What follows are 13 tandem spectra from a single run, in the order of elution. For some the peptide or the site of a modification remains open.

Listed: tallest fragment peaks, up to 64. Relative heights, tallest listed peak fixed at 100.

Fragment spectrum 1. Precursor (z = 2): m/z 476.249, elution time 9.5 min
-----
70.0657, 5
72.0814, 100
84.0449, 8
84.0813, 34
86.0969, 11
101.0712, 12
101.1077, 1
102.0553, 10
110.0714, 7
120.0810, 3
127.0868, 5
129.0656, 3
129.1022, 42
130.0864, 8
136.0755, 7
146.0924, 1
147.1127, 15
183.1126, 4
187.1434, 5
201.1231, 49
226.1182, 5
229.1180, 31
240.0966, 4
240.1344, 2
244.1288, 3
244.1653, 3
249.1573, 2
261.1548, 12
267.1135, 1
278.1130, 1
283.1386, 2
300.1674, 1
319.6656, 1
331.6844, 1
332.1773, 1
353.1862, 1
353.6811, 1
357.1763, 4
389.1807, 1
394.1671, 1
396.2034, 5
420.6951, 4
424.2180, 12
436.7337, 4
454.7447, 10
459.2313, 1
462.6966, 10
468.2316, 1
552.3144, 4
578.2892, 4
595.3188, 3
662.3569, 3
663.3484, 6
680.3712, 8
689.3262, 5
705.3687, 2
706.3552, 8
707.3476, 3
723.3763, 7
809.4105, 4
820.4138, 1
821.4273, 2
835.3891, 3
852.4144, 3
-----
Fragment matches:
72.0814  Imm-V
129.1022  y1-H2O
84.0813  Imm-K-NH3
147.1127  y1
424.2180  y3
261.1548  y2
101.0712  Imm-Q
102.0553  Imm-E
130.0864  y1-NH3
84.0449  Imm-E-H2O
680.3712  y5
136.0755  Imm-Y
663.3484  y5-NH3
396.2034  y6-H2O^2+
809.4105  y6
552.3144  y4
244.1288  a2
332.1773  y5-NH3^2+
101.1077  Imm-K
Call: (carb)-VEQKYNK (95%)
Intensity explained: 56%

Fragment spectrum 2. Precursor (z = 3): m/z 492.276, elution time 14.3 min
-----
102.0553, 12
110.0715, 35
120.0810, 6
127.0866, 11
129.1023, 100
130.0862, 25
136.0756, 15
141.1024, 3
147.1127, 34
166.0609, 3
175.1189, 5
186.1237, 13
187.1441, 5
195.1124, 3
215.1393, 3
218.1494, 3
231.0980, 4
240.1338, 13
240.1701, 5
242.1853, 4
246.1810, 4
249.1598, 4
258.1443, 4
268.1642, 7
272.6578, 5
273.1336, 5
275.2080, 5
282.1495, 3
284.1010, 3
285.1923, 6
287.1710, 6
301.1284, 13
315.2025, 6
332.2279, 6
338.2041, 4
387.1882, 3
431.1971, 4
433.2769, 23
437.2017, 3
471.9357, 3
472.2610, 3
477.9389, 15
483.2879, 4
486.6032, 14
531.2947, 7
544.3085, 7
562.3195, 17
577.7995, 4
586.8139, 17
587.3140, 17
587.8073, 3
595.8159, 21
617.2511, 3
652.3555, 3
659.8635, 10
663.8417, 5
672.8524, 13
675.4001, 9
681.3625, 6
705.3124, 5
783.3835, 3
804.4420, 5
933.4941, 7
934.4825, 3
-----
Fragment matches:
129.1023  a1
147.1127  y1
130.0862  y1-NH3
433.2769  y4
595.8159  y10^2+
587.3140  y10-H2O^2+ iso1
562.3195  y5
586.8139  y10-H2O^2+
486.6032  precursor-NH3^3+
186.1237  GK internal
240.1338  KE-H2O internal
102.0553  Imm-E
659.8635  y11^2+
675.4001  y6
933.4941  y8
268.1642  b2-NH3
544.3085  y5-H2O
531.2947  y9^2+
332.2279  y3
315.2025  y3-NH3
287.1710  TGK internal
285.1923  b2
272.6578  y5-H2O^2+
804.4420  y7
275.2080  y2
231.0980  ET internal
258.1443  KE internal
338.2041  y6^2+
387.1882  EKE internal
783.3835  b6-NH3
Call: (carb)-LKEKEELETGKK (99%)
Intensity explained: 66%
Protein: Eukaryotic translation initiation factor 5B (EIF5B, O60841)
Position in protein: 253-264
Organism: Homo sapiens

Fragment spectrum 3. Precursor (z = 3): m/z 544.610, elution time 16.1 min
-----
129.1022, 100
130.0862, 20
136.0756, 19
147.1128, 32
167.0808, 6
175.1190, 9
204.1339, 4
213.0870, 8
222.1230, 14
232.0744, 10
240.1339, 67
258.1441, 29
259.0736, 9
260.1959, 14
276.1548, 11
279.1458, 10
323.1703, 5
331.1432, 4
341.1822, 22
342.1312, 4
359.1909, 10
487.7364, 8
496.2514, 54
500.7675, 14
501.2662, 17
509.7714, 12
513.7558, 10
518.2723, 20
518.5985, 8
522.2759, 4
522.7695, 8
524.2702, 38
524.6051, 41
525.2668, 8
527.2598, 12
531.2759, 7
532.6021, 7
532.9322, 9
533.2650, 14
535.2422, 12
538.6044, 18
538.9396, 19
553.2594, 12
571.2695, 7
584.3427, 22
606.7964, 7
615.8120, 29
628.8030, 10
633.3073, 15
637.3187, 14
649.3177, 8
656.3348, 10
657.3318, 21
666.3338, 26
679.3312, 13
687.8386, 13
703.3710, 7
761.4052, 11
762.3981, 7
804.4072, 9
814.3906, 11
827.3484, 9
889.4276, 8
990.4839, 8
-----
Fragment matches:
129.1022  y1-H2O
240.1339  b2-H2O
147.1128  y1
258.1441  b2
341.1822  b3-H2O
130.0862  y1-NH3
538.9396  precursor-H2O^3+ iso1
538.6044  precursor-H2O^3+
633.3073  y5
637.3187  y10^2+
687.8386  y11^2+
679.3312  y11-NH3^2+
553.2594  b5-H2O
276.1548  y2
359.1909  b3
628.8030  y10-NH3^2+
804.4072  y6
571.2695  b5
531.2759  y8^2+
522.2759  y8-H2O^2+
342.1312  PDE internal
Call: EKTPDEKK(carb)DEIEK (75%); or EKTPDEK(carb)KDEIEK (25%)
Protein: Large ribosomal subunit protein uL1m (MRPL1, Q9BYD6)
Position in protein: 59-71
Organism: Homo sapiens

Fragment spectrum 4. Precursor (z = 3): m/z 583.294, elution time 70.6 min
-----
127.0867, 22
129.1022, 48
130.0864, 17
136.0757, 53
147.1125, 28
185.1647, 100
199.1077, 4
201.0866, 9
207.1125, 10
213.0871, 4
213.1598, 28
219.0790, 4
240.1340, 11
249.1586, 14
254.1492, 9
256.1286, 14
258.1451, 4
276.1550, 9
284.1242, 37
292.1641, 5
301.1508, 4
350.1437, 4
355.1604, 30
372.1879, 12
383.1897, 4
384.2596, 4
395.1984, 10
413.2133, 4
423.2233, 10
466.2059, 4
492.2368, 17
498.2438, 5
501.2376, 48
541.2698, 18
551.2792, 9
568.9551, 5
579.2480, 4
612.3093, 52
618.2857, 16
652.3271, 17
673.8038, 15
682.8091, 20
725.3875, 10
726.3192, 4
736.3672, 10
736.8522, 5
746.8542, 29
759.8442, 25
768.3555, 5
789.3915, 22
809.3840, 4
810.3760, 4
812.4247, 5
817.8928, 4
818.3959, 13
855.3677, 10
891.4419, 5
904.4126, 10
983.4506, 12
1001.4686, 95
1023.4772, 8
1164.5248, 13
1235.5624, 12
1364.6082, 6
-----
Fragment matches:
1001.4686  y8
136.0757  Imm-Y
129.1022  a1
501.2376  y8^2+
746.8542  y12^2+
147.1125  y1
789.3915  y6
682.8091  y11^2+
652.3271  y5
130.0864  y1-NH3
492.2368  y8-H2O^2+
618.2857  y10^2+
673.8038  y11-H2O^2+
1164.5248  y9
983.4506  y8-H2O
1235.5624  y10
423.2233  y3
395.1984  y6^2+
904.4126  y7
276.1550  y2
201.0866  EA internal
551.2792  y4
1364.6082  y11
736.8522  b12^2+
258.1451  y2-H2O
726.3192  PDHTQF internal
579.2480  PDHTQ internal
350.1437  PDH internal
384.2596  b3
213.0871  PD internal
Call: (carb)-IVKEAYPDHTQFEK (95%)
Intensity explained: 53%
Protein: Thymocyte nuclear protein 1 (THYN1, Q9P016)
Position in protein: 129-142
Organism: Homo sapiens

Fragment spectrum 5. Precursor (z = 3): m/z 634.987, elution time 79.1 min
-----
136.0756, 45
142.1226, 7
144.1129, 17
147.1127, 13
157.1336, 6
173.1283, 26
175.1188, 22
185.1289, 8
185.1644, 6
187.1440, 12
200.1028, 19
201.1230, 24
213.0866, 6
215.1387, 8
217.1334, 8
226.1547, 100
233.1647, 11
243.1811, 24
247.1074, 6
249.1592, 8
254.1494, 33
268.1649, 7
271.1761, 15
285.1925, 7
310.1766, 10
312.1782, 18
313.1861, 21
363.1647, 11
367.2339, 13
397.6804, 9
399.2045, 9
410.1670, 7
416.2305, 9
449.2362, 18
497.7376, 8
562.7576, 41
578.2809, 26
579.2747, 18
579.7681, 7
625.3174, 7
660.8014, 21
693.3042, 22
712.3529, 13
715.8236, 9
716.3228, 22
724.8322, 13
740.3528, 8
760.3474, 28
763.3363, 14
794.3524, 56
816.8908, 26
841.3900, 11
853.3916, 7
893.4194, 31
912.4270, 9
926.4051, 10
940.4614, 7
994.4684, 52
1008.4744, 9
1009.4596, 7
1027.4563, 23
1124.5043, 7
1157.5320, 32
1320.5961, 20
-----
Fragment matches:
794.3524  y6
994.4684  y8
136.0756  Imm-Y
254.1494  b2-NH3
1157.5320  y9
893.4194  y7
760.3474  y12^2+
173.1283  TV-CO internal
578.2809  y4
816.8908  y13^2+
243.1811  a2
201.1230  TV internal
693.3042  y5
175.1188  y1
716.3228  y11-NH3^2+
660.8014  y10^2+
313.1861  LAQ internal
1320.5961  y10
200.1028  AQ internal
579.2747  y9^2+
449.2362  y3
312.1782  y2
144.1129  a1
271.1761  b2
724.8322  y11^2+
367.2339  b3-NH3
363.1647  AQY internal
715.8236  y11-H2O^2+
397.6804  y6^2+
185.1289  LA internal
497.7376  y8^2+
157.1336  LA-CO internal
Call: (carb)-KVLAQYYTVTDEHHR (99%)
Intensity explained: 63%
Protein: Cell growth-regulating nucleolar protein (LYAR, Q9NX58)
Position in protein: 335-349
Organism: Homo sapiens

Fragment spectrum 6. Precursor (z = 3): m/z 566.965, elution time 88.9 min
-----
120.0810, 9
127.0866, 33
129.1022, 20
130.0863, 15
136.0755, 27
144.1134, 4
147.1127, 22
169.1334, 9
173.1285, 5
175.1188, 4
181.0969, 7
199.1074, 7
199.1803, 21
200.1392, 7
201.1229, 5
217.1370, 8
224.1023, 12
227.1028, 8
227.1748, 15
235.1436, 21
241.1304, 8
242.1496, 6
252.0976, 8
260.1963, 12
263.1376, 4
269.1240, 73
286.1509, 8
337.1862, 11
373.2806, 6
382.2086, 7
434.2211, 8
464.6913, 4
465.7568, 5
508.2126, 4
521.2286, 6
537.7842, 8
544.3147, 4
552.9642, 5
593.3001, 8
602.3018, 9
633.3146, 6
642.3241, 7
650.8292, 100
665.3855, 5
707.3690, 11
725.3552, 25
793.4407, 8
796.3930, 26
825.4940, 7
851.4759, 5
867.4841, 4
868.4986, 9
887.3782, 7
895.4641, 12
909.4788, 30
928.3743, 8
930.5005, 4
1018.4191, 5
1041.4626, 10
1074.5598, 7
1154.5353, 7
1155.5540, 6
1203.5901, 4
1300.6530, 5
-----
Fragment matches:
650.8292  y11^2+
269.1240  b2-NH3
136.0755  Imm-Y
147.1127  y1
199.1803  LL-CO internal
129.1022  y1-H2O
227.1748  LL internal
130.0863  y1-NH3
260.1963  y2
707.3690  y12^2+
602.3018  y10^2+
286.1509  b2
593.3001  y10-H2O^2+
793.4407  y6
434.2211  y11^3+
537.7842  y9^2+
227.1028  PE internal
1074.5598  y9
382.2086  b3-NH3
199.1074  PE-CO internal
642.3241  y11-NH3^2+
373.2806  y3
665.3855  y5
465.7568  y7^2+
1300.6530  y11
144.1134  a1
930.5005  y7
508.2126  PEGSH internal
1203.5901  y10
Call: (carb)-KNIPEGSHQYELLK (99%)
Intensity explained: 56%

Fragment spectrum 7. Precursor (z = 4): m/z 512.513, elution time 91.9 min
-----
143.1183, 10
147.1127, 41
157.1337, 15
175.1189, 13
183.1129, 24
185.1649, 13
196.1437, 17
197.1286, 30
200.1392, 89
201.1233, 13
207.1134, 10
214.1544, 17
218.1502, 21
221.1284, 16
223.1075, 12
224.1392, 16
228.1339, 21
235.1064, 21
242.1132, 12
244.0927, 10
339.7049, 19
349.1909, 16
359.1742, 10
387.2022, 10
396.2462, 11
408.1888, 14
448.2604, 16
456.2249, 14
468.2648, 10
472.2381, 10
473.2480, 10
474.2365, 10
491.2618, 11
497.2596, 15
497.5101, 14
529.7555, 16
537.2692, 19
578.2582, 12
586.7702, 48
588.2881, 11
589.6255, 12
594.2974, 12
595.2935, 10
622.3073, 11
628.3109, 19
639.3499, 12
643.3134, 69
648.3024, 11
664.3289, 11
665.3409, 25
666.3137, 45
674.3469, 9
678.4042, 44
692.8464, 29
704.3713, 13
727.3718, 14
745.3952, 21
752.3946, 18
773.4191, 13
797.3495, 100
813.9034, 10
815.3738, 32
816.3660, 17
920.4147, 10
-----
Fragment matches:
797.3495  y7-H2O
200.1392  y2-H2O
643.3134  y11^2+
586.7702  y10^2+
147.1127  y1
815.3738  y7
692.8464  y12^2+
745.3952  b6-NH3
218.1502  y2
349.1909  y3
448.2604  y4
529.7555  y9^2+
408.1888  y7^2+
201.1233  y2-NH3
578.2582  y10-NH3^2+
472.2381  y8^2+
Call: (carb)-QLYSKVINDKHDDVMAK (99%)
Intensity explained: 43%
Protein: 26S proteasome non-ATPase regulatory subunit 1 (PSMD1, Q99460)
Position in protein: 711-727
Organism: Homo sapiens

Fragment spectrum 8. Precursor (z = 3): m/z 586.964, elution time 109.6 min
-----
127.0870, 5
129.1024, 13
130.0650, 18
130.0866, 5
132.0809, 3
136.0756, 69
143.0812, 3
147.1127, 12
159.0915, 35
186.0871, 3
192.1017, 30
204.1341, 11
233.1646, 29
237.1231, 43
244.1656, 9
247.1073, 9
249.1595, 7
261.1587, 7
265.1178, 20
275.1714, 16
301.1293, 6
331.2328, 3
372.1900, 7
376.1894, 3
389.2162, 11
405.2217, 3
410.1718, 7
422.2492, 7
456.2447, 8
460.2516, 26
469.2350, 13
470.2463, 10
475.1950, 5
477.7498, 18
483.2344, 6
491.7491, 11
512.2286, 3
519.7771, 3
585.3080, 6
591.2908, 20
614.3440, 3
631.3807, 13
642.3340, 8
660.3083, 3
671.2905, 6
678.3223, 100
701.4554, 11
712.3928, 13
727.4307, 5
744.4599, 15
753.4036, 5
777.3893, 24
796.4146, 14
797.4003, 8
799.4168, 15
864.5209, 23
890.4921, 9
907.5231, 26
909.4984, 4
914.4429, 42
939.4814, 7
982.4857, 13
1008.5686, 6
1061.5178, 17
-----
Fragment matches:
678.3223  y7
136.0756  Imm-Y
159.0915  Imm-W
460.2516  y5
777.3893  y8
591.2908  y6
275.1714  y3
796.4146  b7
129.1024  a1
982.4857  b8
147.1127  y1
491.7491  b8^2+
204.1341  y2
389.2162  y4
642.3340  b5
422.2492  b3
372.1900  y4-NH3
483.2344  b8-NH3^2+
585.3080  b4
301.1293  HY internal
130.0866  y1-NH3
614.3440  a5
405.2217  b3-NH3
186.0871  AN internal
660.3083  y7-H2O
Call: (carb)-LKHYGPGWVSMANAGK (99%)
Intensity explained: 47%
Protein: Peptidyl-prolyl cis-trans isomerase B (PPIB, P23284)
Position in protein: 130-145
Organism: Homo sapiens

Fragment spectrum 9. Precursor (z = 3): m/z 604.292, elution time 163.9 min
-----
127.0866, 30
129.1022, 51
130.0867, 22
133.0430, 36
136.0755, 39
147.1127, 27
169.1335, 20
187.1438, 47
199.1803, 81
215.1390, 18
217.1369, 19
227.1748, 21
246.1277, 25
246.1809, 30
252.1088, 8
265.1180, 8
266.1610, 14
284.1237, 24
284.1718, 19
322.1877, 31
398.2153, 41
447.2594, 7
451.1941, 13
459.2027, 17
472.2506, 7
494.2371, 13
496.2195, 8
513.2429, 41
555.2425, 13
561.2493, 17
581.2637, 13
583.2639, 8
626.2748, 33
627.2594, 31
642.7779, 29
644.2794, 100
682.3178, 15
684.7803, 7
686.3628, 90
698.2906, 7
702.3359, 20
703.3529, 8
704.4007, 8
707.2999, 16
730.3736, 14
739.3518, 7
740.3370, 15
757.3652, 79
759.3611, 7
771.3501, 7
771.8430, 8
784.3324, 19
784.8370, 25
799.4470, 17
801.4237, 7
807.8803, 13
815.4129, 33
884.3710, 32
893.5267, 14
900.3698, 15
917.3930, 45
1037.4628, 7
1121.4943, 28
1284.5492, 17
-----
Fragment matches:
644.2794  y5
757.3652  y6
129.1022  a1
917.3930  y7
513.2429  y4
398.2153  y3
136.0755  Imm-Y
133.0430  Imm-C(cam)
626.2748  y5-H2O
627.2594  y5-NH3
642.7779  y10^2+
1121.4943  y9
147.1127  y1
130.0867  y1-NH3
284.1718  y2
1284.5492  y10
459.2027  y7^2+
561.2493  y9^2+
707.2999  y11^2+
900.3698  y7-NH3
740.3370  y6-NH3
730.3736  b6-NH3
266.1610  y2-H2O
252.1088  NH internal
496.2195  y4-NH3
698.2906  y11-H2O^2+
739.3518  y6-H2O
771.3501  y12^2+
Call: (carb)-LLKEYGFC(cam)IMDNHK (99%)
Intensity explained: 51%
Protein: DNA topoisomerase 1 (TOP1, P11387)
Position in protein: 334-347
Organism: Homo sapiens

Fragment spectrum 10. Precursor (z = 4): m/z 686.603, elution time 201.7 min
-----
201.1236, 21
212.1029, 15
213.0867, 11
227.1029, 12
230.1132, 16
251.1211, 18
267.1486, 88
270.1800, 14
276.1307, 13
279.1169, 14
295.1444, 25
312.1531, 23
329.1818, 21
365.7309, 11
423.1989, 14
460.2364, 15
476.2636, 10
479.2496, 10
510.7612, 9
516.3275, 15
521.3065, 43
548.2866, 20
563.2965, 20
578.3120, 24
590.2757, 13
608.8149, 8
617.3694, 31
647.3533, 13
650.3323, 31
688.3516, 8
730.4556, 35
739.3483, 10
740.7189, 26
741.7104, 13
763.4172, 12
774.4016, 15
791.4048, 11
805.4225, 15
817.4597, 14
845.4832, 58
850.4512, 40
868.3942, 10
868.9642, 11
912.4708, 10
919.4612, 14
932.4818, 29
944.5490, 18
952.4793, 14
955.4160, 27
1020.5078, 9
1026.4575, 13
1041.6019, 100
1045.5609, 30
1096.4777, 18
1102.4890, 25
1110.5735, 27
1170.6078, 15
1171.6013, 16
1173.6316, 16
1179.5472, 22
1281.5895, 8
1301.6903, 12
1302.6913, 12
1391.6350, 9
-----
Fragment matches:
1041.6019  y9
267.1486  a2
845.4832  y7
521.3065  y9^2+
730.4556  y6
617.3694  y5
1110.5735  y20^2+
740.7189  y20^3+
295.1444  b2
312.1531  PVD internal
201.1236  LS internal
944.5490  y8
230.1132  QT internal
516.3275  y4
774.4016  y21^3+
212.1029  QT-H2O internal
423.1989  b3
227.1029  PE internal
1302.6913  y11 iso1
1301.6903  y11
868.9642  y15^2+
365.7309  y6^2+
912.4708  y16^2+
Call: FFQTPEGLSHGIQMEPVDLTVNKR (99%)
Intensity explained: 49%
Protein: Krueppel-like factor 3 (KLF3, P57682)
Position in protein: 46-69
Organism: Homo sapiens

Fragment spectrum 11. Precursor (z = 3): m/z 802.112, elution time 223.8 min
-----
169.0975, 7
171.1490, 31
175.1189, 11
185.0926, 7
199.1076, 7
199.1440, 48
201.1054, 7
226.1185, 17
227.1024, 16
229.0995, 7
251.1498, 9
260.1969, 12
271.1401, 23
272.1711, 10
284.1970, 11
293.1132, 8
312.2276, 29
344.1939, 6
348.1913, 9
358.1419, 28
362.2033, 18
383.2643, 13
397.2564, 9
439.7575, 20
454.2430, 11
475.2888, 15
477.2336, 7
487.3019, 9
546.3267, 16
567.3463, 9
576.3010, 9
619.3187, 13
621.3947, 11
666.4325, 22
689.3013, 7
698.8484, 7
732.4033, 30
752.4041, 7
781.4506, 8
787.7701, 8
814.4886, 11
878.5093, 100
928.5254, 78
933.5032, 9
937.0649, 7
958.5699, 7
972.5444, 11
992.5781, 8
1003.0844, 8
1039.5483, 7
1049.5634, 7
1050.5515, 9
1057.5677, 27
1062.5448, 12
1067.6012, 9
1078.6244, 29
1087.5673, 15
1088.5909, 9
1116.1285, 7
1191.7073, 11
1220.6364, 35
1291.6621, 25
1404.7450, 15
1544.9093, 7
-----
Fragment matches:
878.5093  y8
1078.6244  y10
358.1419  PEM internal
666.4325  y6
439.7575  y8^2+
619.3187  PDVGLH internal
260.1969  y2
1191.7073  y11
397.2564  y3
781.4506  y7
937.0649  y17^2+
1544.9093  y14
698.8484  b12-NH3^2+
Call: (carb)-MPEMSIKPQKISIPDVGLHLK (85%)
Intensity explained: 27%
Protein: Neuroblast differentiation-associated protein AHNAK (AHNAK, Q09666)
Position in protein: 1441-1461
Organism: Homo sapiens

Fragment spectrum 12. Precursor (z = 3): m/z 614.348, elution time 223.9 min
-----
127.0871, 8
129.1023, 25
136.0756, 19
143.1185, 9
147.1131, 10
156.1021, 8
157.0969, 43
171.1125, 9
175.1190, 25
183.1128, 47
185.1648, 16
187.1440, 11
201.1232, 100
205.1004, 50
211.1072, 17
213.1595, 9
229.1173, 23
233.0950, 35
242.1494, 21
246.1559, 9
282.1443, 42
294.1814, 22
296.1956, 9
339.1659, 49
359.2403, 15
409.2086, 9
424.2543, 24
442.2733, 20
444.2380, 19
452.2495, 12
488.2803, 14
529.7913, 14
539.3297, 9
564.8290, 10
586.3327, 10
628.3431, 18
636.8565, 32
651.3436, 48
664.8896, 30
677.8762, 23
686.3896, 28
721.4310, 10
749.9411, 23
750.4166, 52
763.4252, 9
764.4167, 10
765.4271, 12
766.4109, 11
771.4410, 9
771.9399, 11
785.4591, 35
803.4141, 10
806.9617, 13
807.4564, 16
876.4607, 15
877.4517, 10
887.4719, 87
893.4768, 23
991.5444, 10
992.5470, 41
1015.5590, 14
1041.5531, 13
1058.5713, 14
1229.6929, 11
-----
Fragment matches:
201.1232  a2
887.4719  y7
750.4166  y6
339.1659  b4-H2O
651.3436  y5
282.1443  b3-H2O
636.8565  y10^2+
686.3896  y11^2+
175.1190  y1
229.1173  b2
677.8762  y11-NH3^2+
242.1494  AGL internal
136.0756  Imm-Y
444.2380  y7^2+
628.3431  y10-NH3^2+
211.1072  b2-H2O
807.4564  y14^2+ iso1
185.1648  LV-CO internal
359.2403  y3
1058.5713  y8
529.7913  y8^2+
488.2803  y4
806.9617  y14^2+
1041.5531  y8-NH3
452.2495  b5-H2O
771.9399  y13^2+ iso1
586.3327  y9^2+
246.1559  y2
171.1125  VA internal
213.1595  LV internal
143.1185  VA-CO internal
771.4410  y13^2+
Call: EVAGLVTLK(carb)HVYEIAR (99%)
Intensity explained: 56%
Protein: Large ribosomal subunit protein uL11m (MRPL11, Q9Y3B7)
Position in protein: 107-122
Organism: Homo sapiens

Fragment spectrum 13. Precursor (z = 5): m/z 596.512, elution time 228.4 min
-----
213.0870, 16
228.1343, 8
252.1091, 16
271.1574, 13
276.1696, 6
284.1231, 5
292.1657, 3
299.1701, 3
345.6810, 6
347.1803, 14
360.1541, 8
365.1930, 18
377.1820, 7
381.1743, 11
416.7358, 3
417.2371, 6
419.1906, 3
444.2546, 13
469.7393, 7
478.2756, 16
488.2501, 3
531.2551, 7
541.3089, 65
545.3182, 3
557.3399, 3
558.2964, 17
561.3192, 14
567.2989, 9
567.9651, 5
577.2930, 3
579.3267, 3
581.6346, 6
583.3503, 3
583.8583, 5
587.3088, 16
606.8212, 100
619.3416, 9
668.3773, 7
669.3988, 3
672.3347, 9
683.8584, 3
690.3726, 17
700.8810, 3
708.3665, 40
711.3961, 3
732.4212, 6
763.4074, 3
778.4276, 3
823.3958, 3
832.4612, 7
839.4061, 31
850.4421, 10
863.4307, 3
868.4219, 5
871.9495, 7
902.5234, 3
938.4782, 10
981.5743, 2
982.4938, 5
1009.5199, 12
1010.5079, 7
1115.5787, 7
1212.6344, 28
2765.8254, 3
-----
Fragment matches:
606.8212  y11^2+
541.3089  y5
708.3665  b6
839.4061  b7
1212.6344  y11
365.1930  b3
558.2964  y10^2+
213.0870  PD internal
252.1091  b2
478.2756  b4
561.3192  b5-H2O
347.1803  b3-H2O
444.2546  y4
271.1574  y5^2+
1009.5199  b9
381.1743  PPAD internal
938.4782  b8
672.3347  PPADYK internal
228.1343  NL internal
360.1541  PDF internal
871.9495  y15^2+
832.4612  y7
1115.5787  y10
531.2551  PDFK(carb) internal
469.7393  b8^2+
581.6346  y15^3+
276.1696  y2
345.6810  b6-H2O^2+
284.1231  PAD internal
416.7358  y7^2+
299.1701  ALN internal
683.8584  y12-NH3^2+
863.4307  y15-NH3^2+
579.3267  b5
669.3988  y6
292.1657  YK internal
Call: HNLITEMVALNPDFK(carb)PPADYKPPATR (99%)
Intensity explained: 78%
Protein: Splicing factor 1 (SF1, Q15637)
Position in protein: 110-135
Organism: Homo sapiens

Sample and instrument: Sample species: Homo sapiens. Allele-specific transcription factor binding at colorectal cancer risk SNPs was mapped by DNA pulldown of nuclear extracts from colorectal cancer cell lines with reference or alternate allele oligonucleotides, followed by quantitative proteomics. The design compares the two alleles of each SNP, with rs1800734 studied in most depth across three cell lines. Sample conditions: strain: LoVo. Proteins were proteolysed with trypsin. Fragmentation method: HCD.